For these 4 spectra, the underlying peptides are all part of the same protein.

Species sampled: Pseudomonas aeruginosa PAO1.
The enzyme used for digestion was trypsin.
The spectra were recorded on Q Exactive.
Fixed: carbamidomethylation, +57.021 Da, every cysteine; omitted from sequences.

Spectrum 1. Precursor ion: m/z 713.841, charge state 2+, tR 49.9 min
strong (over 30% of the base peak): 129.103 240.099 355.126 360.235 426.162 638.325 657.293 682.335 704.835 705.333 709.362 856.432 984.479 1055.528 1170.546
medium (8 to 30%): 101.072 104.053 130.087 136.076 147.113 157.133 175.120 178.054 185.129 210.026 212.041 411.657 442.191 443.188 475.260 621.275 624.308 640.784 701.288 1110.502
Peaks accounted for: 147.11: y1 | 360.24: y3 | 475.26: y4 | 638.33: y5 | 709.36: y6 | 856.43: y7 | 984.48: y8 | 1055.53: y9 | 1170.55: y10 | 443.19: b4 | 640.78: b11++ | 129.10: y1-H2O | 130.09: y1-NH3 | 240.10: b2-NH3 | 355.13: b3-NH3 | 426.16: b4-NH3 | 701.29: b6-NH3 | 101.07: a1 | 704.84: parent-H2O++ | 705.33: parent-NH3++ | 136.08: Y immonium
Best hit: QQDAQFAYDGRK
Certainty: very high, 99%

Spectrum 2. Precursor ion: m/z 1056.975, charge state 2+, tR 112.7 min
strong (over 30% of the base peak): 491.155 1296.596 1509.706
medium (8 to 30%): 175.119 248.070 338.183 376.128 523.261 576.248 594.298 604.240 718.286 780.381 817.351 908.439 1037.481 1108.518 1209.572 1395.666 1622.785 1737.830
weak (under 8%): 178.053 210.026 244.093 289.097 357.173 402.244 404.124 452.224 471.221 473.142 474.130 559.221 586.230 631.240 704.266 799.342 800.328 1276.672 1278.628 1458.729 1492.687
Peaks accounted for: 175.12: y1 | 338.18: y2 | 452.22: y3 | 523.26: y4 | 594.30: y5 | 780.38: y6 | 908.44: y7 | 1037.48: y8 | 1108.52: y9 | 1209.57: y10 | 1296.60: y11 | 1395.67: y12 | 1509.71: y13 | 1622.79: y14 | 1737.83: y15 | 248.07: b2 | 376.13: b3 | 491.16: b4 | 604.24: b5 | 718.29: b6 | 817.35: b7 | 1492.69: y13-NH3 | 473.14: b4-H2O | 474.13: b4-NH3 | 586.23: b5-H2O | 799.34: b7-H2O | 800.33: b7-NH3 | 576.25: a5 | 244.09: int QD | 289.10: int CQ | 404.12: int CQD | 471.22: int QDIN
Best hit: SCQDINVSTAEQWAANYR
Certainty: very high, 99%

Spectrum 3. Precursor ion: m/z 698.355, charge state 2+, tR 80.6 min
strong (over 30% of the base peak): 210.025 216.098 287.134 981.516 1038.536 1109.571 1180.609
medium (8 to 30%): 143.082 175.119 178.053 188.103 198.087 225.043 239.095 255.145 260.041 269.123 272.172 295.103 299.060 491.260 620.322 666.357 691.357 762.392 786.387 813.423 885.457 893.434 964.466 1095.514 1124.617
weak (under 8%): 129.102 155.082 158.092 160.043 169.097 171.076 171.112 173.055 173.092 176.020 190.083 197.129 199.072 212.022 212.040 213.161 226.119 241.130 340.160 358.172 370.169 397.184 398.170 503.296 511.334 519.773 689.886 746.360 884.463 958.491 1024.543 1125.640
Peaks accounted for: 175.12: y1 | 503.30: y4 | 666.36: y5 | 813.42: y6 | 884.46: y7 | 981.52: y8 | 491.26: y8++ | 1038.54: y9 | 519.77: y9++ | 1109.57: y10 | 1180.61: y11 | 216.10: b2 | 287.13: b3 | 358.17: b4 | 158.09: y1-NH3 | 198.09: b2-H2O | 199.07: b2-NH3 | 269.12: b3-H2O | 340.16: b4-H2O | 397.18: b5-H2O | 398.17: b5-NH3 | 188.10: a2 | 143.08: int AA | 155.08: int GP | 169.10: int PA | 173.09: int TA | 226.12: int AGP
Best hit: NTAAGPAFYQSIR
Certainty: very high, 99%
Probably co-isolated: VAALRVPGAASMPR (2+), giving 171.11: b2 | 272.17: y2 | 511.33: b5 | 786.39: y8 | 885.46: y9 | 1124.62: b12

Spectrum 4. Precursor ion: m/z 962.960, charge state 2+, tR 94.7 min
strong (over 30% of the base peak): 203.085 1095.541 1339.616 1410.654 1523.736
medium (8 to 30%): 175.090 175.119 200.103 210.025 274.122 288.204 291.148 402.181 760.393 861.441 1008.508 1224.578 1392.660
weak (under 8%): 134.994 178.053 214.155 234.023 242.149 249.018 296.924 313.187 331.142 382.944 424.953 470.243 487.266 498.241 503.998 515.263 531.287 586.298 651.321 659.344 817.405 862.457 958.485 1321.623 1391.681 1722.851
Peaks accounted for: 175.12: y1 | 288.20: y2 | 531.29: y4 | 659.34: y5 | 760.39: y6 | 861.44: y7 | 1008.51: y8 | 1095.54: y9 | 1224.58: y10 | 1339.62: y11 | 1410.65: y12 | 1523.74: y13 | 1722.85: y15 | 203.09: b2 | 274.12: b3 | 402.18: b4 | 515.26: b5 | 586.30: b6 | 817.41: y14-H2O++ | 498.24: b5-NH3 | 175.09: a2 | 487.27: a5 | 200.10: int AQ | 214.16: int QI-CO | 242.15: int QI | 313.19: int AQI | 331.14: int MAQ
Best hit: AMAQIADESFTTQNELR
Certainty: very high, 99%

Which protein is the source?
DUF2599 domain-containing protein (PA1914, Q9I2J0).

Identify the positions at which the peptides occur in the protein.
SCQDINVSTAEQWAANYR (155-172), NTAAGPAFYQSIR (191-203), AMAQIADESFTTQNELR (204-220), QQDAQFAYDGRK (275-286).

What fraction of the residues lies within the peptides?
Residue count: 60 covered of 408 total (15%).